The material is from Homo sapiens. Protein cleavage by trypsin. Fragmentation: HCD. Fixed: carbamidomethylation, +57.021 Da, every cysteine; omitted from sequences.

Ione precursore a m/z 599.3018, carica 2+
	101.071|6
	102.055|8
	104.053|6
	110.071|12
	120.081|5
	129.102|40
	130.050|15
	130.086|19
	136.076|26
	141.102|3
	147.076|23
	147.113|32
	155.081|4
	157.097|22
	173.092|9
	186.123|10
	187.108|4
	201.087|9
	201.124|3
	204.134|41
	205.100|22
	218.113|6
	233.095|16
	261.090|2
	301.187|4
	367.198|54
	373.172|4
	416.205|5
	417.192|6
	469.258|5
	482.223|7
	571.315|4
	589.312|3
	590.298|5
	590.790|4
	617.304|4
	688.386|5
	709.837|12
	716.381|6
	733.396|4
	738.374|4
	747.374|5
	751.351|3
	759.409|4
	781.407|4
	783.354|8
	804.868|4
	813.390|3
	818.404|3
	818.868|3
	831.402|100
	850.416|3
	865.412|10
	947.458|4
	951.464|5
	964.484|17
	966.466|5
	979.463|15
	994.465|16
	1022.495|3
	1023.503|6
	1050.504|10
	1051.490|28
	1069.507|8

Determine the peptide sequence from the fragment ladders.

From precursor m/z 599.3018 and charge 2+, the neutral mass comes to 1196.589 Da.

With water plus a proton (19.018) as the starting point, the y ladder from the C-terminus reads:
y1 147.113: +128.095 = K
y2 204.134: +57.021 = G
y3 367.198: +163.064 = Y
y4 482.223: +115.025 = D
y? 781.407: +299.184 = a gap, not read here
Intact peptide (MH+) less the final y ion: 416.19 = a gap, not read here

b ladder as read from the N-terminus, with a proton (1.007) as the base:
b2 261.090: +260.083 = a gap that could be E + M
b3 417.192: +156.102 = R
b5 617.304: +200.112 = a gap that could be L/I + S, or T + V
b6 716.381: +99.077 = V
b7 831.402: +115.021 = D
b8 994.465: +163.063 = Y
b9 1051.490: +57.025 = G
End of the b ladder to MH+ - H2O: 128.10 = K

That gives <gap 260.083>R<gap 200.112>VDYGK; these steps do not settle the rest.

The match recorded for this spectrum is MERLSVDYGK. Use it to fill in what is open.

260.083 Da is ME, whose residues add up to 260.083.
200.112 Da is LS, whose residues add up to 200.116.
Its calculated mass is 1196.586 Da, and the precursor gives 1196.589.

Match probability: 99%
Interpreted peaks:
102.055 → immonium E
104.053 → immonium M
129.102 → y1-H2O
130.086 → y1-NH3
136.076 → immonium Y
147.113 → y1
186.123 → y2-H2O
187.108 → y2-NH3
201.124 → int(LS)
204.134 → y2
233.095 → a2
261.090 → b2
367.198 → y3
416.205 → b7 2+
417.192 → b3
469.258 → y8 2+
482.223 → y4
589.312 → a5
590.298 → p-H2O 2+
590.790 → p-NH3 2+
617.304 → b5
716.381 → b6
781.407 → y7
813.390 → b7-H2O
831.402 → b7
966.466 → a8
994.465 → b8
1051.490 → b9